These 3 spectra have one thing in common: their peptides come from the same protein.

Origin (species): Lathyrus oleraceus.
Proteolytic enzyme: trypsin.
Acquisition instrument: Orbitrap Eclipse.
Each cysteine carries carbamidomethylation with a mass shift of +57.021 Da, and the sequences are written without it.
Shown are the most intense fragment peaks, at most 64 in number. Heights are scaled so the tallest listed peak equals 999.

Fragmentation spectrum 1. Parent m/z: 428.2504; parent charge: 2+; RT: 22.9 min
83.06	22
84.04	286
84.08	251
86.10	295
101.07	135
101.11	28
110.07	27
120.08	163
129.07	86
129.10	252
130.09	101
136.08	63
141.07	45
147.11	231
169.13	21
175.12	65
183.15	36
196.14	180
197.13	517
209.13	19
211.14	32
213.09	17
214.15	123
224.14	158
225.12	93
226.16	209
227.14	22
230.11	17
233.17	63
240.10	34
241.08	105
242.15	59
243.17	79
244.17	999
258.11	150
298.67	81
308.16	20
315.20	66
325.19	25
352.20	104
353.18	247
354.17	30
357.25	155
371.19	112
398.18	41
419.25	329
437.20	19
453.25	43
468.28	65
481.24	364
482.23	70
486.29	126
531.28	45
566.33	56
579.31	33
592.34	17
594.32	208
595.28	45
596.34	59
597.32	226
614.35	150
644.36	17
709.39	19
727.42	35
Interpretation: QLQELPK
Posterior probability: 99%
Peak identities: 84.04 Imm-E-H2O, 84.08 Imm-K-NH3, 86.10 Imm-L/I, 101.07 a1, 101.11 Imm-K, 129.10 y1-H2O, 130.09 y1-NH3, 147.11 y1, 183.15 internal LP-CO, 211.14 internal LP, 214.15 a2, 224.14 b2-H2O, 225.12 b2-NH3, 226.16 y2-H2O, 227.14 y2-NH3, 230.11 internal QE-CO, 240.10 internal QE-H2O, 242.15 b2, 244.17 y2, 258.11 internal QE, 298.67 y5-H2O²⁺, 352.20 b3-H2O, 353.18 b3-NH3, 357.25 y3, 371.19 internal LQE, 419.25 prec-H2O²⁺, 468.28 y4-H2O, 481.24 b4-H2O, 482.23 b4-NH3, 486.29 y4, 594.32 b5-H2O, 596.34 y5-H2O, 597.32 y5-NH3, 614.35 y5, 709.39 b6

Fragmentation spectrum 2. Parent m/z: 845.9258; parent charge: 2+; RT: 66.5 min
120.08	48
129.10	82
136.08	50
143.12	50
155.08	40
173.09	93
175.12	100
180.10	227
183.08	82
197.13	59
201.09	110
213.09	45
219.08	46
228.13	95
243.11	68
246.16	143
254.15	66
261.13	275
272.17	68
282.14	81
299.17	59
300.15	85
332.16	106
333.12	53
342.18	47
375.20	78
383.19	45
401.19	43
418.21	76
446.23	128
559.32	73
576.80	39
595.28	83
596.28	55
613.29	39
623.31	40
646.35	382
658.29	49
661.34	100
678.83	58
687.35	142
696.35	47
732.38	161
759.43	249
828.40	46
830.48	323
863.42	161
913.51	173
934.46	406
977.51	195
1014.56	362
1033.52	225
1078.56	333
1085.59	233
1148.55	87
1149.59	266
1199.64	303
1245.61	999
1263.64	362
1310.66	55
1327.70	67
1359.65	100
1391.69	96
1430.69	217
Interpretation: EAVQNATM(ox)ALSLAEAR
Posterior probability: 99%
Peak identities: 173.09 a2, 175.12 y1, 183.08 b2-H2O, 201.09 b2, 219.08 internal M(ox)A, 228.13 internal VQ, 243.11 internal QN, 246.16 y2, 282.14 b3-H2O, 299.17 internal AVQ, 300.15 b3, 332.16 internal M(ox)AL, 342.18 internal VQN, 375.20 y3, 559.32 y5, 595.28 b6-H2O, 613.29 b6, 623.31 y12-H2O²⁺, 646.35 y6, 687.35 y13-H2O²⁺, 696.35 y13²⁺, 759.43 y7, 830.48 y8, 913.51 y9-CH4SO, 977.51 y9, 1014.56 y10-CH4SO, 1078.56 y10, 1085.59 y11-CH4SO, 1149.59 y11, 1199.64 y12-CH4SO, 1245.61 b12, 1263.64 y12, 1327.70 y13-CH4SO, 1391.69 y13

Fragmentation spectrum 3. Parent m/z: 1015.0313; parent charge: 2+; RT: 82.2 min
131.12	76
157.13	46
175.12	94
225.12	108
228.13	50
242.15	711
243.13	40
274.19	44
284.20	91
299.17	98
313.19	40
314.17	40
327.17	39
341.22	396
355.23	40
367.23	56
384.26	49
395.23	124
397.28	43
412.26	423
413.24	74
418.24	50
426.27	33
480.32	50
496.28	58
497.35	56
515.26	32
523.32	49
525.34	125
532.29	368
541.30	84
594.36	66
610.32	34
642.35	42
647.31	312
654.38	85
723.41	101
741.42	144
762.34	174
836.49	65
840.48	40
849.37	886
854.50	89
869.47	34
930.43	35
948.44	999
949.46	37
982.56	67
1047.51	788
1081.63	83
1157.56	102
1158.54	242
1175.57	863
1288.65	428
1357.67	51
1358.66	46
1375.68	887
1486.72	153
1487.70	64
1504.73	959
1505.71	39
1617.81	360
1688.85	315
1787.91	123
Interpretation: LQVAIESLQVVSDDNGSVR
Posterior probability: 99%
Peak identities: 175.12 y1, 225.12 b2-NH3, 228.13 internal QV, 242.15 b2, 243.13 internal IE, 274.19 y2, 284.20 internal VAI, 299.17 internal QVA, 314.17 internal AIE, 341.22 b3, 384.26 a4, 395.23 b4-NH3, 412.26 b4, 413.24 internal VAIE, 418.24 y4, 497.35 a5, 515.26 y5-NH3, 525.34 b5, 532.29 y5, 647.31 y6, 654.38 b6, 723.41 b7-H2O, 741.42 b7, 762.34 y7, 836.49 b8-H2O, 849.37 y8, 854.50 b8, 930.43 y9-H2O, 948.44 y9, 982.56 b9, 1047.51 y10, 1081.63 b10, 1157.56 y11-H2O, 1158.54 y11-NH3, 1175.57 y11, 1288.65 y12, 1357.67 y13-H2O, 1358.66 y13-NH3, 1375.68 y13, 1486.72 y14-H2O, 1487.70 y14-NH3, 1504.73 y14, 1617.81 y15, 1688.85 y16, 1787.91 y17

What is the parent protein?
K(+) efflux antiporter 2 (KIW84_045189, A0A9D4XHX9, Pisum sativum).

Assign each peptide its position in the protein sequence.
EAVQNATMALSLAEAR (191-206), LQVAIESLQVVSDDNGSVR (207-225), QLQELPK (548-554).

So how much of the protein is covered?
Of the 1171 residues in the protein, the peptides cover 42, or 4%.